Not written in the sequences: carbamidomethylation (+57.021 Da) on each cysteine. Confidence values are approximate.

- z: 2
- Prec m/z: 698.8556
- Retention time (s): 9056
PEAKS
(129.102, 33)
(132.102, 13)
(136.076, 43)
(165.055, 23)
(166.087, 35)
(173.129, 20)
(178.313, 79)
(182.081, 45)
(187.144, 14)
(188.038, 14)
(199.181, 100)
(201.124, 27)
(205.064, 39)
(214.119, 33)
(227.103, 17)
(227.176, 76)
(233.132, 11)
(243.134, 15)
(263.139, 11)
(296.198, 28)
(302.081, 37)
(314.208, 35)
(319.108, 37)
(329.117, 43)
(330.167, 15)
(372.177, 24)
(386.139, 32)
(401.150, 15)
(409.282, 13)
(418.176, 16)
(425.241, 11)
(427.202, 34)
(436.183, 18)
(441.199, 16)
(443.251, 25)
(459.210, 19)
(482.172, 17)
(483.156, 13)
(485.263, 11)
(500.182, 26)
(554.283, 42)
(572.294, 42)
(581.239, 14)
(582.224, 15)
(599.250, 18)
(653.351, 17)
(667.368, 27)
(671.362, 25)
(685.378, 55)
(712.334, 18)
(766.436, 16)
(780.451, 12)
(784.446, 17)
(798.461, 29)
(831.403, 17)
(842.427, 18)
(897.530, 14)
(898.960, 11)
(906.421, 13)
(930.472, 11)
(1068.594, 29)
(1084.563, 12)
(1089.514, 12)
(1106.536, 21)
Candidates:
1. ILSLEELVNGM[Oxidation]Y: secure, 99%
PTMs: oxidation on M11; Elemental formula: C62H101N13O21S; Calculated monoisotopic mass: 1395.6956 Da; Intensity explained: 62%; Bonds covered: 8 of 11; Organism: Homo sapiens; Residues whose order the peaks leave open: L4-E6
Ions assigned: 136.08 imm(Y); 173.13 LS-CO internal; 182.08 y1; 199.18 a2; 201.12 LS internal; 205.06 GM[Oxidation] internal; 214.12 VN internal; 227.18 b2; 243.13 LE internal; 296.20 b3-H2O; 314.21 b3; 319.11 NGM[Oxidation] internal; 329.12 y2; 330.17 SLE internal; 372.18 LEE internal; 386.14 y3; 409.28 b4-H2O; 418.18 VNGM[Oxidation] internal; 436.18 y4-CH4SO; 443.25 LSLE internal; 459.21 SLEE internal; 482.17 y4-H2O; 483.16 y4-NH3; 485.26 LEEL internal; 500.18 y4; 582.22 y5-NH3; 599.25 y5; 667.37 b6-H2O; 685.38 b6; 712.33 y6; 780.45 b7-H2O; 798.46 b7; 897.53 b8; 906.42 y8-CH4SO; 1068.59 b10; 1106.54 y10-CH4SO

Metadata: The sample analysed here came from Homo sapiens. Conditions of this sample: method: Orbitrap Fusion Lumos, chymotrypsin digest, EThcD. The protease here was chymotrypsin. Ion dissociation was performed by HCD.